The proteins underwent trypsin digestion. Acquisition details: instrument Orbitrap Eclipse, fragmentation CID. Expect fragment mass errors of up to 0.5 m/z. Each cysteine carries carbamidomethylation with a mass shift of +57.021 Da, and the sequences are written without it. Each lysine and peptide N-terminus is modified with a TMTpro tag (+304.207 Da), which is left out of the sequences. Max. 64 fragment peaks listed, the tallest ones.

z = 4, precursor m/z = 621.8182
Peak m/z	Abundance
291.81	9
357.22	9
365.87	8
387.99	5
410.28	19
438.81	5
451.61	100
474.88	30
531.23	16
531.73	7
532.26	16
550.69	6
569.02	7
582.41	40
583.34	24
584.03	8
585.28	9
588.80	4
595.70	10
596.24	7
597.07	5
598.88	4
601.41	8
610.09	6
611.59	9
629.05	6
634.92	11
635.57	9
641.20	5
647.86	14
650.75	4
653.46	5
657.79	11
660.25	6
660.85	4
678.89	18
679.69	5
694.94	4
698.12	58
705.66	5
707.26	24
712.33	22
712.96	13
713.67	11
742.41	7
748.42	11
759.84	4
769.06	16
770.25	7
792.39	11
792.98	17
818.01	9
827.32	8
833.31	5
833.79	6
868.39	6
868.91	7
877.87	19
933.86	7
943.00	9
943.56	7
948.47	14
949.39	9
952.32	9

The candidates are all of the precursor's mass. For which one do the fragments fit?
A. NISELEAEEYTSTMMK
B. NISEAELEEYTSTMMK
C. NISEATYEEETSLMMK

Option B, NISEAELEEYTSTMMK.

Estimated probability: 0.99
Fragment assignments:
  291.81 y2++
  357.22 y3++
  451.61 y1 or y5++
  474.88 b6++
  582.41 y2
  595.70 b8++
  601.41 b3-H2O
  647.86 y8++
  712.33 y9++
  748.42 b4
  769.06 y10++
  792.39 b11++
  868.91 y12++
  943.00 b14-H2O++
  948.47 b6
  949.39 b6 isotope
  952.32 b14++